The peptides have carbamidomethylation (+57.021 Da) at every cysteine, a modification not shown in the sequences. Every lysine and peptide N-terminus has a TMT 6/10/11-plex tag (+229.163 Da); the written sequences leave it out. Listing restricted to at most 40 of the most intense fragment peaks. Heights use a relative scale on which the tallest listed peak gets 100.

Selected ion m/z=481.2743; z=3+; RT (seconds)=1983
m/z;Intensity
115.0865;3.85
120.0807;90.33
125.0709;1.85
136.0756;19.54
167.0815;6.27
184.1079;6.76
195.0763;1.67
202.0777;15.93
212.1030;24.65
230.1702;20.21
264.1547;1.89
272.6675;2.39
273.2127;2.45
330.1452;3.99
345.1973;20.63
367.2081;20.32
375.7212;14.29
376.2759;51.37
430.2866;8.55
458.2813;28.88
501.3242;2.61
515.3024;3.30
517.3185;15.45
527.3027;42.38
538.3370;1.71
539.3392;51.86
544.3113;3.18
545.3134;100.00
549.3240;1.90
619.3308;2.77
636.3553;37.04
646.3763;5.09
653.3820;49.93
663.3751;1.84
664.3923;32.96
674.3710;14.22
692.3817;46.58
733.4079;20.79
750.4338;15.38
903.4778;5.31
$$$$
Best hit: DLSFPNYK 0.99
Elemental formula: C62[13C]8H106N12[15N]2O18
Calculated monoisotopic mass: 1440.8019 Da
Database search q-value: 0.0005
Stretches of unproven order: none
Peaks accounted for:
  376.28 y1+
  539.34 y2+
  653.38 y3+
  750.43 y4+
  375.72 y4++
  345.20 b1+
  458.28 b2+
  545.31 b3+
  692.38 b4+
  903.48 b6+
  636.36 y3-NH3+
  733.41 y4-NH3+
  367.21 y4-NH3++
  527.30 b3-H2O+
  674.37 b4-H2O+
  430.29 a2+
  517.32 a3+
  184.11 internal PN-CO
  212.10 internal PN
  120.08 Imm-F
  136.08 Imm-Y
  230.17 tag ion

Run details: The material is from Chryseobacterium sp. P567. Experimental condition: strain: WX1; material: cells; time: 24 h; medium: doxycycline degradation medium. Protease: trypsin. Instrument: Orbitrap Exploris 480 (fragmentation by HCD).